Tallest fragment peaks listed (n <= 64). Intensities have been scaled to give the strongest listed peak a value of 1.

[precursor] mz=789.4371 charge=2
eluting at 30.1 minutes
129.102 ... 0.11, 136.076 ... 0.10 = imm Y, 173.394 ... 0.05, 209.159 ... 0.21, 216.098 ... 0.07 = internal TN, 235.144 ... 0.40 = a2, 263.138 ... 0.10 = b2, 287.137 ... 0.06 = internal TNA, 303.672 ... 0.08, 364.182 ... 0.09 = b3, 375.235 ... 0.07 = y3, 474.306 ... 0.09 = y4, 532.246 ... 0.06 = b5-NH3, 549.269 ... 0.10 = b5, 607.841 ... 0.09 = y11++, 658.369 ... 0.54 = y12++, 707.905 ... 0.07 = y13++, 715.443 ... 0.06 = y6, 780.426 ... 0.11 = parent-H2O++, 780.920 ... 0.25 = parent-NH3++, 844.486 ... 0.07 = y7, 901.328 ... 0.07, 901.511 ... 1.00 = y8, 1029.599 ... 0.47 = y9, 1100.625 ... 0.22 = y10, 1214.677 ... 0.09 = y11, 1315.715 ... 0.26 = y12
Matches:
#1 YVTNAKGEQIVISR, high
Modified residues: none
Elemental formula: C69H116N20O22
Calculated mass: 1576.8573 Da
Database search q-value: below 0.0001
Precursor neutral mass: 1576.860 Da
Residues the ladder does not order: Q9-I10, I12-R14

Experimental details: Derived from Burkholderia sp. H5.7(2011). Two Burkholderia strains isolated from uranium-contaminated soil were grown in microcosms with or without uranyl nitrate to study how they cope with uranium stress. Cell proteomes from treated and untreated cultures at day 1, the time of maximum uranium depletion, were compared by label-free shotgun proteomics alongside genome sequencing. Sample conditions: strain: SRS-46; genome: SAMN08567954; material: cells; treatment: untreated (no uranium); dose: 0 µM uranium; time: 1 day; medium: 4 M medium with 0.04% yeast extract. Protein digestion was performed with trypsin. The measurements were made on Q Exactive.